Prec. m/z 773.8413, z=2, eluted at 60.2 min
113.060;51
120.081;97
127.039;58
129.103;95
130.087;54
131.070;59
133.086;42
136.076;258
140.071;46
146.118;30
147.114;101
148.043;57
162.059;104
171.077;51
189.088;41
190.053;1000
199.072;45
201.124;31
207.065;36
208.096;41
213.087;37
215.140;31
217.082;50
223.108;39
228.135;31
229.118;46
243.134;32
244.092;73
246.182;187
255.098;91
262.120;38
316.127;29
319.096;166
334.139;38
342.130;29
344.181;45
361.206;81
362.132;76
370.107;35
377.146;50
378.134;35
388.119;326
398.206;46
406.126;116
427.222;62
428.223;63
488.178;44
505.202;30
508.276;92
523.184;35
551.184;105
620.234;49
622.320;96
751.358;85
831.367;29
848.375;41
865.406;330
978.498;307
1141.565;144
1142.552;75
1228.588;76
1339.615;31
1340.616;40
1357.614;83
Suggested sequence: (ac)-M(ox)ESYLNENFDVK, probability 99%
Formula: C67H99N15O25S; Matched intensity: 78%; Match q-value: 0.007; From protein: Calcium-transporting ATPase 2, plasma membrane-type (ACA2, O81108); Neutral mass: 1545.668 Da; Residues whose order the peaks leave open: none
Peak identities: imm(F) at 120.081; y1-H2O at 129.103; y1-NH3 at 130.087; imm(Y) at 136.076; y1 at 147.114; a1 at 162.059; internal-ES-CO at 189.088; b1 at 190.053; internal-ES-H2O at 199.072; internal-ES at 217.082; internal-LN at 228.135; internal-NE at 244.092; y2 at 246.182; b2-CH4SO at 255.098; internal-NF at 262.120; b2 at 319.096; b3-CH4SO at 342.130; y3-NH3 at 344.181; y3 at 361.206; internal-NFD at 377.146; a3 at 378.134; b3-H2O at 388.119; b3 at 406.126; internal-NENF at 505.202; y4 at 508.276; b4-H2O at 551.184; y5 at 622.320; y6 at 751.358; y7-NH3 at 848.375; y7 at 865.406; y8 at 978.498; y9 at 1141.565; y10 at 1228.588; y11-H2O at 1339.615; y11-NH3 at 1340.616; y11 at 1357.614

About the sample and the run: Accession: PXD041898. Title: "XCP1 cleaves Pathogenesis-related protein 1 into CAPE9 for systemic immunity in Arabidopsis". Origin (species): Arabidopsis thaliana. Leaf powder extracted in 1% TFA, pH adjusted, C18 cleanup, Superdex Peptide size fractionation, C18 ZipTip desalting; nanoUHPLC 95 min gradient 8-40% ACN, Q Exactive HF DDA, top 20. Sample conditions: material: Leaf; genotype: wild type; treatment: salicylic acid. enzyme=trypsin. The experiment used Q Exactive HF as its mass spectrometer.